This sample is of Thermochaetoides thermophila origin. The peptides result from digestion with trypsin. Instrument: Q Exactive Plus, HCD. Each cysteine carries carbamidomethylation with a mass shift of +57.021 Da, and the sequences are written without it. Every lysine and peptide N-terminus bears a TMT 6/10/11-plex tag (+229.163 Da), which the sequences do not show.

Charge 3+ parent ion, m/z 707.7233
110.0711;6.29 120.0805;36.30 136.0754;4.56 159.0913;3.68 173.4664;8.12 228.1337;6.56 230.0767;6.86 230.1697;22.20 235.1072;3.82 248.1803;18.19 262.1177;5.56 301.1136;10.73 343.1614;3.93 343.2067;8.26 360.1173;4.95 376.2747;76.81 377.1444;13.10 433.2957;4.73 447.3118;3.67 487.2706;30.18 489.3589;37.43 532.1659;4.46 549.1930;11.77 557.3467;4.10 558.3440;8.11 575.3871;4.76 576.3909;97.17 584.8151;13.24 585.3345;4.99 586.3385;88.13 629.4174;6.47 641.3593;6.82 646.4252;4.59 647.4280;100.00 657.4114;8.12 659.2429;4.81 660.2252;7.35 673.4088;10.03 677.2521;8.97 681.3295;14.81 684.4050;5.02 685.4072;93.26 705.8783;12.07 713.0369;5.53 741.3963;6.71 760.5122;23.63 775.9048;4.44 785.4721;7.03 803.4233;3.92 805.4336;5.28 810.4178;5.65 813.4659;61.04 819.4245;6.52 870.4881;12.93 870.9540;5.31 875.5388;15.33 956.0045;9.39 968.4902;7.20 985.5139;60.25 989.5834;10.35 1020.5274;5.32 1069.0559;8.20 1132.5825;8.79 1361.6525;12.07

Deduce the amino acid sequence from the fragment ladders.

The precursor is at m/z 707.7233, its charge is 3+, and its neutral mass is 2120.148 Da.

The y ladder begins at 19.018 (water plus a proton) and is read from the C-terminus:
y1 376.2747: +357.2569 = K(+229.16)
y2 489.3589: +113.0842 = L/I
y3 576.3909: +87.0320 = S
y4 647.4280: +71.0371 = A
y5 760.5122: +113.0842 = L/I
y6 875.5388: +115.0266 = D
y7 989.5834: +114.0446 = N
From the last y ion to the whole peptide (MH+): 1131.57 = a gap (residues unknown)

b series, reading in from the N-terminus, initial value a proton (1.007):
b? 487.2706: +486.2633 = a gap, perhaps A + W, or C(+57.02) + P, or E + Q, after taking off the terminal +229.16
b? 586.3385: +99.0679 = V
b? 685.4072: +99.0687 = V
b? 813.4659: +128.0587 = Q
b? 870.4881: +57.0222 = G
b? 985.5139: +115.0258 = D
b? 1132.5825: +147.0686 = F
b? 1361.6525: +229.0700 = a gap, perhaps D + N

The steps fix <gap 486.2633>VVQGDFNDLASLK, where a mass stands for residues that they leave open. Each L may be isoleucine.

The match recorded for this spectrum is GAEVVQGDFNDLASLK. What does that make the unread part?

486.2633 = [TMT6plex]-GAE (calculated 486.264)
The peptide's calculated mass is 2120.152 Da.

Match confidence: 99%
Fragment matches: immonium F at 120.0805 | internal-VQ at 228.1337 | internal-ND at 230.0767 | tag ion at 230.1697 | internal-FN at 262.1177 | internal-QGD at 301.1136 | internal-NDL at 343.1614 | y(1) at 376.2747 | internal-DFN at 377.1444 | b(3) at 487.2706 | y(2) at 489.3589 | a(4) at 558.3440 | y(3) at 576.3909 | b(4) at 586.3385 | y(4)-H2O at 629.4174 | y(4) at 647.4280 | a(5) at 657.4114 | b(5) at 685.4072 | y(5) at 760.5122 | a(6) at 785.4721 | b(6) at 813.4659 | b(7) at 870.4881 | y(6) at 875.5388 | b(8)-NH3 at 968.4902 | b(8) at 985.5139 | y(7) at 989.5834 | b(9) at 1132.5825 | b(11) at 1361.6525